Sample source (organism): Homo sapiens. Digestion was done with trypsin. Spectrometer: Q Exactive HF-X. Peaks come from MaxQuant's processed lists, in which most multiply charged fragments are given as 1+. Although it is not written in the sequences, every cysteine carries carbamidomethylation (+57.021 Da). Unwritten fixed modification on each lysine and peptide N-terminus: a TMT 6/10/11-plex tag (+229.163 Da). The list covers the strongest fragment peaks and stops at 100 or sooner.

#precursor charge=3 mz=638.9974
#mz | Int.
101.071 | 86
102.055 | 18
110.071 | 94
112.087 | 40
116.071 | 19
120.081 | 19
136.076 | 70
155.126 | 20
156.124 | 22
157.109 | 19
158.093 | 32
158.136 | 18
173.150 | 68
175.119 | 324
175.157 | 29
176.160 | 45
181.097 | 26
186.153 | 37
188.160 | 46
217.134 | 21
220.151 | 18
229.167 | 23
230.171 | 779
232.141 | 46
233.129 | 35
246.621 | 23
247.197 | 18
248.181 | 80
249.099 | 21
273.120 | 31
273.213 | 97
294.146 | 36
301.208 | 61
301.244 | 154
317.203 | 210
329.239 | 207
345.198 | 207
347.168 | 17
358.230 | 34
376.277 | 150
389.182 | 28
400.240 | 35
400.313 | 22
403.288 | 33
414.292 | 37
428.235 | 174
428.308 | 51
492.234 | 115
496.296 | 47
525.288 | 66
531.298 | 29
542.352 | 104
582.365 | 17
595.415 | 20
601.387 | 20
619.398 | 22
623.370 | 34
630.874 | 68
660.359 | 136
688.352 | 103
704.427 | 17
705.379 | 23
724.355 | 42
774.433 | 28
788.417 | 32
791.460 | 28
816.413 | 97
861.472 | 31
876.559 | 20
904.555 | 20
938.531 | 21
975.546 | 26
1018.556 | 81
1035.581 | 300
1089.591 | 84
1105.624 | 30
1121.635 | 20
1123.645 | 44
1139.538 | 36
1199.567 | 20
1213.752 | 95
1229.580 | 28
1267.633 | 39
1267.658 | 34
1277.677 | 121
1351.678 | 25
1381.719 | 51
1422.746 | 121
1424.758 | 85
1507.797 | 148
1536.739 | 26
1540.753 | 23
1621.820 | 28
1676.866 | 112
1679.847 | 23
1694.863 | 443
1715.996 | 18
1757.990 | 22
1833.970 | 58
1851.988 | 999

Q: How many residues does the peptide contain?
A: Residue count: 12.

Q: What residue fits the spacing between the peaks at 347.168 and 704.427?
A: The residue mass of lysine (K) with a TMT 6/10/11-plex tag is 357.258, which matches the gap of 357.259.

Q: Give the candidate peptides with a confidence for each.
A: DM(ox)PYQPFSKGDR
Match confidence: 99%

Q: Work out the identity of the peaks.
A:
- 230.17: cleaved tag
- 175.12: y1
- 1035.58: y7
- 317.20: a1
- 345.20: b1
- 428.24: b2-CH4SO
- 492.23: b2
- 1676.87: b11-CH4SO
- 688.35: b4-CH4SO
- 816.41: b5-CH4SO
- 101.07: immonium Q
- 1018.56: y7-NH3
- 136.08: immonium Y
- 525.29: b3-CH4SO
- 112.09: immonium R-NH3
- 158.09: y1-NH3
- 273.12: y2-NH3
- 791.46: y5
- 774.43: y5-NH3
- 938.53: y6
- 120.08: immonium F
- 157.11: y1-H2O
- 704.43: y4
- 347.17: y3

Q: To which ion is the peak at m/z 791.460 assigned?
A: At m/z 791.460 the ion is y5, which denotes the last 5 residues (SKGDR), charge 1+.